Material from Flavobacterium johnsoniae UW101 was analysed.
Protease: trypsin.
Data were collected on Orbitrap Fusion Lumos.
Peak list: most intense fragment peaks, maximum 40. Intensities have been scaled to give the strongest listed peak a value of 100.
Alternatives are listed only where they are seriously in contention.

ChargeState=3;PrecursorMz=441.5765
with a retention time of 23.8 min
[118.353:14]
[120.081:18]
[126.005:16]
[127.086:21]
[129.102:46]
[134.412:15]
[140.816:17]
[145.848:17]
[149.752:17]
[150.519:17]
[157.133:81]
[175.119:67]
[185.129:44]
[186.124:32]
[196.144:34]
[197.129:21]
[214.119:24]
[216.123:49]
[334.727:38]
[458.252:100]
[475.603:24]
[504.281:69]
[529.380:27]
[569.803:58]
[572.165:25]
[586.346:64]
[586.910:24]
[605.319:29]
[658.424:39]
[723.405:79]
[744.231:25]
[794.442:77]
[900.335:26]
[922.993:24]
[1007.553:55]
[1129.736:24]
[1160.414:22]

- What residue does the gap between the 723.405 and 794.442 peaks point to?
  The peaks are 71.037 apart, matching alanine (A) with residue mass 71.037.

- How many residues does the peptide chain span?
  Residue count: 12.

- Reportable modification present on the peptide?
  No modifications to list.

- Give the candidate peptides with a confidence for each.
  {"LAMGGVAHKPWR": "near certain, 99%"}

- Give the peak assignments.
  {"157.133": "a2", "175.119": "y1", "185.129": "b2", "214.119": "int GGV", "458.252": "y3", "504.281": "y9 2+", "569.803": "y10 2+", "586.346": "y4", "605.319": "y11 2+", "723.405": "y5", "794.442": "y6", "1007.553": "y9"}

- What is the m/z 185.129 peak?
  The ion observed at m/z 185.129 is b2. It represents the first 2 residues (LA), charge 1+.

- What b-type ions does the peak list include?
  b2.

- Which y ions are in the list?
  y1, y3, y4, y5, y6, y9, y10 and y11.